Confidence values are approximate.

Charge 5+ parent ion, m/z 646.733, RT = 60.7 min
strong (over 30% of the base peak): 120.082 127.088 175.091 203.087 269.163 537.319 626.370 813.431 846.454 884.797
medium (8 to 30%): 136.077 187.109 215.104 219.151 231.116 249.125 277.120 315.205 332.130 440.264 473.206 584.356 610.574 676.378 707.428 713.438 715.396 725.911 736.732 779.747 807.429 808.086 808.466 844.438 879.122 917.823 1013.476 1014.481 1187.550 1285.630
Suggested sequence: AMEFVDVTESNARWVQDFRLKAYASPAK
Posterior probability: 90%
PTMs: none | Chemical formula: C145H221N39O43S | Cleavages seen: 10 of 27 | Protein match: Glutamine amidotransferase-like class 1 domain-containing protein 1 (GATD1, Q8NB37) | Observed mass: 3228.629 Da | Residues whose order the peaks leave open: A1-M2, S10-D17, F18-S25, P26-K28
Peak annotations:
  315.205 y3
  626.370 y11++
  736.732 y19+++
  779.747 y20+++
  813.431 y21+++
  846.454 y22+++
  884.797 y23+++
  917.823 y24+++
  203.087 b2
  332.130 b3
  175.091 a2
  187.109 int(VD-CO)
  215.104 int(VD)
  249.125 int(EF-CO)
  277.120 int(EF)
  120.082 immonium F
  136.077 immonium Y

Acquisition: The sample was prepared from Homo sapiens. The enzyme used for digestion was trypsin. MS2 fragmentation method: HCD.